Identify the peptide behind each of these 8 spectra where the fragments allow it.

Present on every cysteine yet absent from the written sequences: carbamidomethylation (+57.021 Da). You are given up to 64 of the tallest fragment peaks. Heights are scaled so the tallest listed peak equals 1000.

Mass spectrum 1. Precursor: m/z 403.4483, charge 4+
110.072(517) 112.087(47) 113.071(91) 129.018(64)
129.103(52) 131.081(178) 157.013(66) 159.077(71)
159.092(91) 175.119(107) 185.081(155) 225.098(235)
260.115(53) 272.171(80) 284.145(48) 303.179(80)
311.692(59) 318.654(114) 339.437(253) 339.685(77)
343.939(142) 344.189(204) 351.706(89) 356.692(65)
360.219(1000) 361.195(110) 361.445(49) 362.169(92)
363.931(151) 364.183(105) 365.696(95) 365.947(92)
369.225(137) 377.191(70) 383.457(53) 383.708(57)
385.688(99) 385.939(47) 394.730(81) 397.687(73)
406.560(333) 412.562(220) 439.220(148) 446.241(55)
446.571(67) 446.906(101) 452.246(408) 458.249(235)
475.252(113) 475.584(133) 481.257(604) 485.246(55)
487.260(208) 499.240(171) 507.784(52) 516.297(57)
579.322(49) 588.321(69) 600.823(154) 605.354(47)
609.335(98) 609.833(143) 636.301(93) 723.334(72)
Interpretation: ASHWSRS[Phospho]PPRPPR (90%); ASHWS[Phospho]RSPPRPPR (5%)
The peaks do not settle the modification site.
PTMs: phosphorylation on S7
Fragment matches, assuming the first: 360.219 -> y6++, 110.072 -> immonium H, 131.081 -> a2, 363.931 -> y11++++, 439.220 -> y10+++, 609.833 -> y10-H3PO4++ M+1, 369.225 -> y3, 175.119 -> y1, 364.183 -> y11++++ M+1, 385.688 -> y12++++, 609.335 -> y10-H3PO4++, 159.092 -> immonium W, 351.706 -> y6-NH3++, 394.730 -> y7-H3PO4++, 303.179 -> y5-NH3++, 272.171 -> y2, 397.687 -> b7-H3PO4++, 159.077 -> b2, 377.191 -> y9+++, 311.692 -> y5++, 516.297 -> y9-H3PO4++, 112.087 -> immonium R-NH3, 385.939 -> y12++++ M+1, 605.354 -> y5-NH3

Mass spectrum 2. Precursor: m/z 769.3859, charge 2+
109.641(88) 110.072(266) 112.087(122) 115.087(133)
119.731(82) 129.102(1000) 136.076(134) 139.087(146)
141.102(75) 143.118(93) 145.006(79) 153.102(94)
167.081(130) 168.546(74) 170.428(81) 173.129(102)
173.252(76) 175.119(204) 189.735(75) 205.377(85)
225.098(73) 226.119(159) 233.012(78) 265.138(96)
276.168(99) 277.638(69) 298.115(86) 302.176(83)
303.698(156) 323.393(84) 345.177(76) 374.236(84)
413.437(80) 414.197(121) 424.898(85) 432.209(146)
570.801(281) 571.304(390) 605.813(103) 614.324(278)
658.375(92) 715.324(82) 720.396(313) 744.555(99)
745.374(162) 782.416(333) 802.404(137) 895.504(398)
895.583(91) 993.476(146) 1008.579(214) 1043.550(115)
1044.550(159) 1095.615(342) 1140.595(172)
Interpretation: unknown

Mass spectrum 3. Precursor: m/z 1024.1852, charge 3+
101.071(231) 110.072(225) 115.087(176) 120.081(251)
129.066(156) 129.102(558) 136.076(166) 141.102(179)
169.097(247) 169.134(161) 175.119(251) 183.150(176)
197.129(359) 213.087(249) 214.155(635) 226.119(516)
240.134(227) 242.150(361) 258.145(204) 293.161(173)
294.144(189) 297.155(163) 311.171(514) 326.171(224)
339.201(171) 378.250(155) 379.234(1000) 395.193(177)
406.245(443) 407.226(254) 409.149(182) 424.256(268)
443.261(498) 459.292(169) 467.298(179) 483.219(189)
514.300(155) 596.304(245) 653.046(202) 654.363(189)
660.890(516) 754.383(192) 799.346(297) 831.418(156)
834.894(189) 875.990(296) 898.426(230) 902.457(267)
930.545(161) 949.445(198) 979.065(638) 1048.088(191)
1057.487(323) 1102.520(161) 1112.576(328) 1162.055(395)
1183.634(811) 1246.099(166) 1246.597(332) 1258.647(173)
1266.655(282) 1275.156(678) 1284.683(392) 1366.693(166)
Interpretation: no peptide assigned

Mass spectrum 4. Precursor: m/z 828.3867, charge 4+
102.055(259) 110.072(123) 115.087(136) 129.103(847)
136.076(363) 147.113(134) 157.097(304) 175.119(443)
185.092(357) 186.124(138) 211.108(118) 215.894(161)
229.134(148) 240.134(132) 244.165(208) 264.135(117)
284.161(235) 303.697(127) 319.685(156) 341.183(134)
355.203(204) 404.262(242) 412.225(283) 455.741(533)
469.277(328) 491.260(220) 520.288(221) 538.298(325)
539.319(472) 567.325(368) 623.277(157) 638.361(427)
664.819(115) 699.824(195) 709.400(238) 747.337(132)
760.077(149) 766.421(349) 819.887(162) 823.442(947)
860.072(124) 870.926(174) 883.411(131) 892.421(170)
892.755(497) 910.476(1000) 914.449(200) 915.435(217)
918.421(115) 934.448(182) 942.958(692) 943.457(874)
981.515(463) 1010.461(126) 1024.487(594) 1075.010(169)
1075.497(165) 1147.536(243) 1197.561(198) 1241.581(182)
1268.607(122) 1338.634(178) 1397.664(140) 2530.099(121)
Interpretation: SPVGKS[Phospho]PPSTGSTYGSSQKEESAASGGAAYTKR (90%); SPVGKSPPS[Phospho]TGSTYGSSQKEESAASGGAAYTKR (5%)
The peaks do not settle the modification site.
PTMs: phosphorylation on S6 | Protein match: Thyroid hormone receptor-associated protein 3 (THRAP3, Q9Y2W1)
Fragment matches, assuming the first: 910.476 -> y9, 823.442 -> y8, 943.457 -> y19++ M+1, 942.958 -> y19++, 1024.487 -> y20++, 455.741 -> y9++, 892.755 -> y27+++ M+1, 981.515 -> y10, 175.119 -> y1, 638.361 -> y5, 567.325 -> y4, 136.076 -> immonium Y, 185.092 -> b2, 766.421 -> y7, 469.277 -> b5, 538.298 -> b6-H3PO4, 157.097 -> a2, 412.225 -> y8++, 102.055 -> immonium E, 404.262 -> y3, 709.400 -> y6, 284.161 -> b3, 491.260 -> y10++, 355.203 -> y6++, 914.449 -> y18++, 1197.561 -> y24++, 934.448 -> y19-NH3++, 870.926 -> y17++, 892.421 -> y27+++, 1075.010 -> y21++, 1075.497 -> y21++ M+1, 623.277 -> b13-H2O++, 319.685 -> y5++, 1397.664 -> y14, 186.124 -> internal GK, 341.183 -> b4, 860.072 -> y26+++

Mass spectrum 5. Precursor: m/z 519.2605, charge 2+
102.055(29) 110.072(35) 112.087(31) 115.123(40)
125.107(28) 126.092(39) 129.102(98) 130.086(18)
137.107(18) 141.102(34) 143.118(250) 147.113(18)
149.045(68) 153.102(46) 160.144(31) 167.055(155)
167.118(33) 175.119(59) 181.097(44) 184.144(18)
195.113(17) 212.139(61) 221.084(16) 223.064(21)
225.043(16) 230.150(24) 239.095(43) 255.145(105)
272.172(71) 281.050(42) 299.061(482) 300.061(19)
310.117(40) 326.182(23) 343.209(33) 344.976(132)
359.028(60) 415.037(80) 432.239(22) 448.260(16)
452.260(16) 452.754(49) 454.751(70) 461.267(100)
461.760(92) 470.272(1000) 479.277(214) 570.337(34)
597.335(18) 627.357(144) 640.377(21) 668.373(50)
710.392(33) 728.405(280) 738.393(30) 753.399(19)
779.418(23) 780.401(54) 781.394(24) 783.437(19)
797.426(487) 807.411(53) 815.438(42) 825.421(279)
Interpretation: none found

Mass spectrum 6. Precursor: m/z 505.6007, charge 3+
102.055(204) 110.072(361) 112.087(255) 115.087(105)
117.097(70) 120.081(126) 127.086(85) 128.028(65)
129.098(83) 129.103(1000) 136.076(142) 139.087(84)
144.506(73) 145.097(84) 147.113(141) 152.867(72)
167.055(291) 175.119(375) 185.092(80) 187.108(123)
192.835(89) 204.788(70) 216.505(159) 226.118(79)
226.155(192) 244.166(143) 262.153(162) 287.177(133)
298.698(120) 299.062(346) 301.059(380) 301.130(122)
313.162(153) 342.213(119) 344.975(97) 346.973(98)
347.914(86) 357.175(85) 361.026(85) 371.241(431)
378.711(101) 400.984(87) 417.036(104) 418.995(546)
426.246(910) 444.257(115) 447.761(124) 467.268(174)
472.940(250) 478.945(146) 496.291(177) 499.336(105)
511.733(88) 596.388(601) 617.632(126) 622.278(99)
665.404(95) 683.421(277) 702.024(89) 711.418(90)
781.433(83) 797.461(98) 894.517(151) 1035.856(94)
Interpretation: RSS[Phospho]LPPNSPKPVR (65%); RS[Phospho]SLPPNSPKPVR (35%)
The peaks do not settle the modification site.
Protein match: C-myc promoter-binding protein (DENND4A, Q7Z401)
Fragment matches, assuming the first: 426.246 -> b4-H3PO4, 596.388 -> y5, 371.241 -> y3, 175.119 -> y1, 683.421 -> y6, 112.087 -> immonium R-NH3, 472.940 -> p-H3PO4+++, 496.291 -> y9++, 262.153 -> b5-H3PO4++, 313.162 -> b3-H3PO4, 894.517 -> y8, 447.761 -> y8++, 298.698 -> y5++, 342.213 -> y6++, 499.336 -> y4, 797.461 -> y7, 665.404 -> y6-H2O

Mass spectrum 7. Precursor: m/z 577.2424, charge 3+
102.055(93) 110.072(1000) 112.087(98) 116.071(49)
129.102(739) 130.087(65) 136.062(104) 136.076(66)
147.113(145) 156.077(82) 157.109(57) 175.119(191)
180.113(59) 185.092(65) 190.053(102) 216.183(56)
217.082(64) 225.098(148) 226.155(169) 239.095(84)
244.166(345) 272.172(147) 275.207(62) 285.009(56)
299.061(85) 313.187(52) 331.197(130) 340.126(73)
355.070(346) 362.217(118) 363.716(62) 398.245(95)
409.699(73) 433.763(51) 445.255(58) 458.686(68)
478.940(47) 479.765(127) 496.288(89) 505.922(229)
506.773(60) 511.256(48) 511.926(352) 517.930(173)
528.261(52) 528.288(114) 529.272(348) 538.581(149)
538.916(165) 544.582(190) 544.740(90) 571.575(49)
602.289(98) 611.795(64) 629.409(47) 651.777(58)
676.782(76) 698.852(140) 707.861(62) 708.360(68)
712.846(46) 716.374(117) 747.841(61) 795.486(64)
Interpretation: HSDS[Phospho]IARS[Phospho]PCKSPK (95%)
PTMs: phosphorylation on S4 and phosphorylation on S8 | Protein match: Serine/arginine-rich splicing factor 12 (SRSF12, Q8WXF0)
Fragment matches: 110.072 -> immonium H, 129.102 -> y1-H2O, 244.166 -> y2, 544.582 -> p-H3PO4+++, 226.155 -> y2-H2O, 225.098 -> b2, 147.113 -> y1, 331.197 -> y3, 716.374 -> y6, 112.087 -> immonium R-NH3, 340.126 -> b3, 458.686 -> b8-H3PO4++, 130.087 -> y1-NH3, 747.841 -> y13-H3PO4++, 506.773 -> y9-H3PO4++, 313.187 -> y3-H2O

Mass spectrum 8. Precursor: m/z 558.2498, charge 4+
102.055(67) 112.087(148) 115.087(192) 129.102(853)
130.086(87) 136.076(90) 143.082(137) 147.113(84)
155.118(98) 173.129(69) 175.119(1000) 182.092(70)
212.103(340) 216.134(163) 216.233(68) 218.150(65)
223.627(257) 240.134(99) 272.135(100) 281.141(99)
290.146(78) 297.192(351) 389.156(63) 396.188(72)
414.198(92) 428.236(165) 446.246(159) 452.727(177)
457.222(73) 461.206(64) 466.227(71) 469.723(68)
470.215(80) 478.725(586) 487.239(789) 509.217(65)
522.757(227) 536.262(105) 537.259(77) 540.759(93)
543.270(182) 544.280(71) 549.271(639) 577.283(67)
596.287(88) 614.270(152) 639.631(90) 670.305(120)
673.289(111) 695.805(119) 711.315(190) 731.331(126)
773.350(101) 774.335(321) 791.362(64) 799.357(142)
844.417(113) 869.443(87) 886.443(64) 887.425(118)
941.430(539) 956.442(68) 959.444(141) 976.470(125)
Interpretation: no peptide assigned

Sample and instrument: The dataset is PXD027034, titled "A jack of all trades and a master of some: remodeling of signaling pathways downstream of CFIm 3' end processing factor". Taxon: Homo sapiens. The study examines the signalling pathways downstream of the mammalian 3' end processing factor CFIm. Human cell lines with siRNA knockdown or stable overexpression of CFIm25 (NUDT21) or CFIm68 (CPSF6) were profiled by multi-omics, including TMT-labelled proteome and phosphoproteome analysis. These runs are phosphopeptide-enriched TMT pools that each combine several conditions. Instrument of acquisition: Q Exactive HF.